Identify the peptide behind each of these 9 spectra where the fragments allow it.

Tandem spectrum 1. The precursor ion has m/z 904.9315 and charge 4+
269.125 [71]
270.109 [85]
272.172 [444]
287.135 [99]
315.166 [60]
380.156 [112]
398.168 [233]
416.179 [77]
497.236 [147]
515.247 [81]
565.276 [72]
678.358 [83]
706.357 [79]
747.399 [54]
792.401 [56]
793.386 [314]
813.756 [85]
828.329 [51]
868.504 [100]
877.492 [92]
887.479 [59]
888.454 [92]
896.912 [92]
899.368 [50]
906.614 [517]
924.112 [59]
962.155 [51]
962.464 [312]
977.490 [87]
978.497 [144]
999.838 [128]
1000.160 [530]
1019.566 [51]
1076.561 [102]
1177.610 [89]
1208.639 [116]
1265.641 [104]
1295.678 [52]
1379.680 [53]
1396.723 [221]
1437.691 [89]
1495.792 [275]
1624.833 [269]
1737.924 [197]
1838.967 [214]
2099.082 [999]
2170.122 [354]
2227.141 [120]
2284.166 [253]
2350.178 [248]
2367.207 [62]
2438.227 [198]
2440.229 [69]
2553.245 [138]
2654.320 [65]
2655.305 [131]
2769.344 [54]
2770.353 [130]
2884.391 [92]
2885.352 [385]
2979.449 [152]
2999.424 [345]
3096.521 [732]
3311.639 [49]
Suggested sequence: no reliable match

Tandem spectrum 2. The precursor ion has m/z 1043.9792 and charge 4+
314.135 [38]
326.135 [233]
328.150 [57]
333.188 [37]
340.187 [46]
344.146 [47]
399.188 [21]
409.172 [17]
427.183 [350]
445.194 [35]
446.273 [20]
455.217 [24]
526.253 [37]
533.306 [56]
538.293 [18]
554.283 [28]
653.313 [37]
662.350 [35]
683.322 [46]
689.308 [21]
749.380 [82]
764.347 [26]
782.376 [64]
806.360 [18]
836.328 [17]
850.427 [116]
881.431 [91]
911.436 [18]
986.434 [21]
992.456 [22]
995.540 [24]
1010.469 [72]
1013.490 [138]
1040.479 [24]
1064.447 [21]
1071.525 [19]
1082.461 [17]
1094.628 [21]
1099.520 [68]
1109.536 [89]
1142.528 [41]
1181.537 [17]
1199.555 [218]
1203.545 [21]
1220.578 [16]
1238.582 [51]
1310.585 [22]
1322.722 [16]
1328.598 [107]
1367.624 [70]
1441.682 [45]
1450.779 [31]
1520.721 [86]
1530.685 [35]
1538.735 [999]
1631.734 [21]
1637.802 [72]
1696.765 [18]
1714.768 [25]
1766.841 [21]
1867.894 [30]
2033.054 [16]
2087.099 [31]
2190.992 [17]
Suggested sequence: (ac)-AETTPETPLDEVEVEEYTTETEVPLEGEYTSESLASR, confident
Interpreted peaks:
y14	1538.735
b4-H2O	427.183
b3-H2O	326.135
y11	1199.555
y9	1013.490
y8	850.427
y12	1328.598
y14-H2O	1520.721
y7	749.380
y15	1637.802
int(TPE)	328.150
y5	533.306
b3	344.146
int(PLE)	340.187
int(PLDEVE)	683.322
y13	1441.682
y10	1142.528
y3	333.188
int(PETPLD)	653.313
int(PLEGE)	526.253
b4	445.194
y6	662.350
y17	1867.894
int(PLDEV)	554.283
int(PLDE)	455.217
y23 2+	1310.585
y16	1766.841
y4	446.273

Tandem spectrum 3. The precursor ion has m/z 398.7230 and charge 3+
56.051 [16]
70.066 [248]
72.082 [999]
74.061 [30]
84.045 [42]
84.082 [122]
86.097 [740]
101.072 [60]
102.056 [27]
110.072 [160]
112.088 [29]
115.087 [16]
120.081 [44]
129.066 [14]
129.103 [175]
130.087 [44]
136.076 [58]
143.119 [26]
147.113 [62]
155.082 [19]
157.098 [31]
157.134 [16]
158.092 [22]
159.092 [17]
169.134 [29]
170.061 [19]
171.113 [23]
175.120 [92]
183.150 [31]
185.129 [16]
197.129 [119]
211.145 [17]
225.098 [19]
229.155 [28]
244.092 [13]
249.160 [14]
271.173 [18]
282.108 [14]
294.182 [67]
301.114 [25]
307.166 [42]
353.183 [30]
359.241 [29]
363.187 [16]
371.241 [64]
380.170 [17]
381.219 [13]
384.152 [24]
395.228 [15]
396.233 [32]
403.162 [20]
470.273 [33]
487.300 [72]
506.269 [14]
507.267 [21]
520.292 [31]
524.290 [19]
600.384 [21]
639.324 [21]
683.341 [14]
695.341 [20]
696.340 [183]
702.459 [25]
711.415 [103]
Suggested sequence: unidentified

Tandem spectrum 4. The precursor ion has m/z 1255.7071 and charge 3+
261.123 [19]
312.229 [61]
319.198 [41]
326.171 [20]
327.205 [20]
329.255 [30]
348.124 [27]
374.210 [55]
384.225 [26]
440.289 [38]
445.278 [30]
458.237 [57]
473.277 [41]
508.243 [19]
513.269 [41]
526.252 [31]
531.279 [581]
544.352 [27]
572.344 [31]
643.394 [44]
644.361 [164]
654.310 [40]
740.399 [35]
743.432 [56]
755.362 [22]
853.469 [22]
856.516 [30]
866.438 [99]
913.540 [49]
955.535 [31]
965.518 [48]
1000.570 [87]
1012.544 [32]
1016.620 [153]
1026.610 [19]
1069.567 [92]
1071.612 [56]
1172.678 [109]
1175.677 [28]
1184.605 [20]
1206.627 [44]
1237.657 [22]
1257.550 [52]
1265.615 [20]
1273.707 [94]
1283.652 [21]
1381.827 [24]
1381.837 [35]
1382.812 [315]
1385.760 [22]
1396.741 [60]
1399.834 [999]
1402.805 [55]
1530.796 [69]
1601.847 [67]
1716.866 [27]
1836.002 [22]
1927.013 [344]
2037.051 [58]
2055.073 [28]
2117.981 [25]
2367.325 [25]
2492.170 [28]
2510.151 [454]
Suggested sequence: SRRTVTVGLSTAAVIAGVVTLLPSSAGAAALSTQAAPSGR, possible
Interpreted peaks:
y21	1927.013
b24 2+	1175.677

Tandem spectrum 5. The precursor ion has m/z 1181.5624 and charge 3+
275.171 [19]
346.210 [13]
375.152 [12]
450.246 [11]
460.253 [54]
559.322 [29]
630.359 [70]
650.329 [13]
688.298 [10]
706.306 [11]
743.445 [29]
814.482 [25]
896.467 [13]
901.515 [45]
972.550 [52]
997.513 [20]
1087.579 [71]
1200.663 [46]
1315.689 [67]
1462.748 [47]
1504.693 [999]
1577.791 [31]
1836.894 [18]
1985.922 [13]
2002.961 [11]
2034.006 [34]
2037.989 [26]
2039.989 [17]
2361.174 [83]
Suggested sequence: no peptide assigned

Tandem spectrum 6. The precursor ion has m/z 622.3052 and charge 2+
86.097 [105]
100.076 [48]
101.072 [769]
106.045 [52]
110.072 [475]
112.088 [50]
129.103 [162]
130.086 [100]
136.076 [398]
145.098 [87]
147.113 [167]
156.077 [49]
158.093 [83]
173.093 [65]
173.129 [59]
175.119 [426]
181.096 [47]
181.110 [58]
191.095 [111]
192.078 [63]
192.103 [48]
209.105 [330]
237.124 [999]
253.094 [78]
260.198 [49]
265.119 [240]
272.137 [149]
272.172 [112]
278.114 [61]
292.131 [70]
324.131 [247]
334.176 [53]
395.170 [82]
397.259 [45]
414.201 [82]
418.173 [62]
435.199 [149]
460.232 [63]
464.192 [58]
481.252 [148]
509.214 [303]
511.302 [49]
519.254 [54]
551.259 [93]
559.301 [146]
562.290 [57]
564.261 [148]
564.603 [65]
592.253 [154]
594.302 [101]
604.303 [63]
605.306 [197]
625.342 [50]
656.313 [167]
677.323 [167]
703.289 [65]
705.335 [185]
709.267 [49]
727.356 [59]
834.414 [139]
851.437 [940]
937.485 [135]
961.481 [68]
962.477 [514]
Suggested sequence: unidentified

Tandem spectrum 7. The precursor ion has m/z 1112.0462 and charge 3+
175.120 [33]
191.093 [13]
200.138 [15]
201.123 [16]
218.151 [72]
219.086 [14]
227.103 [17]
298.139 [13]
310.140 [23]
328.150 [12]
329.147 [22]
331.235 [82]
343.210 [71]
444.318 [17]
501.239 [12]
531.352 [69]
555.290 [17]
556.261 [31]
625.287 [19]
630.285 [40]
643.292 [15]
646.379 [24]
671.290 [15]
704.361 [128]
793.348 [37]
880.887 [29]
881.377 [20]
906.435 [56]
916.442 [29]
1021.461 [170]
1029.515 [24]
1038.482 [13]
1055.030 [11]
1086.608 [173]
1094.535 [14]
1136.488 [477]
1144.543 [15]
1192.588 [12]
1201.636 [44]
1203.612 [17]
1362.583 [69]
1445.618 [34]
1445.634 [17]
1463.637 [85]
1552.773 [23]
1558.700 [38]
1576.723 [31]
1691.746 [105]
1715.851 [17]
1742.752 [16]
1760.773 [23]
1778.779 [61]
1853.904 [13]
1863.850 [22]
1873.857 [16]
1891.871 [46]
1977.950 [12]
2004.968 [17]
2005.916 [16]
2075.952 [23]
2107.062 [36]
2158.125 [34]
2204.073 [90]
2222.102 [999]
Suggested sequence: unidentified

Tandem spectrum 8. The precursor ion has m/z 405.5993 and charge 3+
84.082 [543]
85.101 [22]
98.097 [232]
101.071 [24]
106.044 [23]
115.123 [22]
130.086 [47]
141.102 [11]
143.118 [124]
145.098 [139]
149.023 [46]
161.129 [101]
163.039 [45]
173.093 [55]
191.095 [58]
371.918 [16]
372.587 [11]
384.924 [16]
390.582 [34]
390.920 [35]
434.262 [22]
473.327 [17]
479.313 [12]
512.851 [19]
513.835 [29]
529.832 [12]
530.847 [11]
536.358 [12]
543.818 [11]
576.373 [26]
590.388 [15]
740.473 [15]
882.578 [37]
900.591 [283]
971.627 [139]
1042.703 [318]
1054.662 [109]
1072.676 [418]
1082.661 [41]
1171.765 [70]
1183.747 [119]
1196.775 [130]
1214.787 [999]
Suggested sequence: no reliable match

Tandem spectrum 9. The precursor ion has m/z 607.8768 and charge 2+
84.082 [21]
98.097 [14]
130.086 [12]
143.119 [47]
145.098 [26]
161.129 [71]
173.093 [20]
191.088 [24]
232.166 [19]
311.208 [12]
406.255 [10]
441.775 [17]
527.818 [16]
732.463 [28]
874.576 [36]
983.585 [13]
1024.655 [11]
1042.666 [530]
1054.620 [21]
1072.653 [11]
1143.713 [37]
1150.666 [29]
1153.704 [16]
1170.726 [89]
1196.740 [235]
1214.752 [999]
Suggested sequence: no reliable match

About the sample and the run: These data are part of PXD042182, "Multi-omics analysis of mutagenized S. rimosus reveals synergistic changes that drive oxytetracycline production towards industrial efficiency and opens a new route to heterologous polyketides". Sample organism: Streptomyces rimosus subsp. rimosus. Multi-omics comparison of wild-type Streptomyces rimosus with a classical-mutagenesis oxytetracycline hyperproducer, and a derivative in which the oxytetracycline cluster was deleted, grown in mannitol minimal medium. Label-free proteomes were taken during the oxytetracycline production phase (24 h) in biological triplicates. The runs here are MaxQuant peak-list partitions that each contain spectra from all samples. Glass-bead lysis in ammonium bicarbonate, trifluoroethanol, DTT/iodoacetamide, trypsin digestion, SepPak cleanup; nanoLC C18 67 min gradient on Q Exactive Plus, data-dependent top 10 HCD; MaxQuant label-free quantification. Digestion enzyme: trypsin. Multiply charged fragments may be listed at their singly charged m/z, since the data were charge-deconvoluted.